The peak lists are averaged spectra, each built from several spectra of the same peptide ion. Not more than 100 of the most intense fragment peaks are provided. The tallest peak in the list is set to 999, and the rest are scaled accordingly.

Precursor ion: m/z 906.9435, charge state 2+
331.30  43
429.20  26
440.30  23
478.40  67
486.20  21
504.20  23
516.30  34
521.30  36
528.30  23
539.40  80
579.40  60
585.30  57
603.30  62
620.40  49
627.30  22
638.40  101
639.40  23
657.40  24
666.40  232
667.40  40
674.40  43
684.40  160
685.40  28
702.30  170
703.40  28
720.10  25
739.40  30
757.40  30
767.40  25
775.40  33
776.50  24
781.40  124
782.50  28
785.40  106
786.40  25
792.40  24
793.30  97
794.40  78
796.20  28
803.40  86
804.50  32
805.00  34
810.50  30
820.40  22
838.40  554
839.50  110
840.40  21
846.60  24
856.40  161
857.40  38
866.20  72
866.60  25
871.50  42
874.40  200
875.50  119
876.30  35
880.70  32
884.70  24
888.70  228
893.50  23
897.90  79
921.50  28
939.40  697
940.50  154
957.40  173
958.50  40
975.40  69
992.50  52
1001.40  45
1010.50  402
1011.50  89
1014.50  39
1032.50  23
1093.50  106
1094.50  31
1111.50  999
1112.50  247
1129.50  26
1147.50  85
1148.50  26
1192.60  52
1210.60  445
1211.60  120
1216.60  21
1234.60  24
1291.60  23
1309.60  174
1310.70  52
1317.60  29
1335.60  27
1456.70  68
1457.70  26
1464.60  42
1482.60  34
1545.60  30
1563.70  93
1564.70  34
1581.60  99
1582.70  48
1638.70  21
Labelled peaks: 331.30 = y3, 486.20 = b5-H2O, 504.20 = b5, 579.40 = y5, 585.30 = b6-H2O, 603.30 = b6, 666.40 = y6, 667.40 = y6 M+1, 674.40 = a7, 684.40 = b7-H2O, 685.40 = b7-H2O M+1, 702.30 = b7, 703.40 = b7 M+1, 775.40 = a8, 781.40 = y7, 782.50 = y7 M+1, 785.40 = b8-H2O, 786.40 = b8-H2O M+1, 803.40 = b8, 804.50 = b8 M+1, 820.40 = y8-H2O, 838.40 = y8, 839.50 = y8 M+1, 856.40 = b9-H2O, 857.40 = b9-H2O M+1, 874.40 = b9, 875.50 = b9 M+1, 897.90 = precursor-H2O²⁺, 921.50 = y9-H2O, 939.40 = y9, 940.50 = y9 M+1, 957.40 = b10-H2O, 958.50 = b10-H2O M+1, 975.40 = b10, 992.50 = y10-H2O, 1010.50 = y10, 1011.50 = y10 M+1, 1014.50 = b11-H2O, 1032.50 = b11, 1093.50 = y11-H2O, 1111.50 = y11, 1112.50 = y11 M+1, 1129.50 = b12-H2O, 1147.50 = b12, 1148.50 = b12 M+1, 1192.60 = y12-H2O, 1210.60 = y12, 1211.60 = y12 M+1, 1216.60 = b13-H2O, 1234.60 = b13, 1291.60 = y13-H2O, 1309.60 = y13, 1310.70 = y13 M+1, 1317.60 = b14-H2O, 1335.60 = b14, 1456.70 = y14, 1457.70 = y14 M+1, 1464.60 = b15-H2O, 1482.60 = b15, 1563.70 = b16-H2O, 1564.70 = b16-H2O M+1, 1581.60 = b16, 1582.70 = b16 M+1, 1638.70 = b17
Interpretation: GEGLM[Oxidation]VVTATGDSTFVGR (high)
Chemical formula: C76H125N21O28S; Cleavages seen: 14 of 17; Protein match: Plasma membrane ATPase 1 (pma1, P09627); Residues: 252-269; Stretches of unproven order: G1-L4

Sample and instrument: Species: Schizosaccharomyces pombe. The technique used to fragment the peptides was CID. Fragment masses are of low resolution, good to about 0.5 m/z.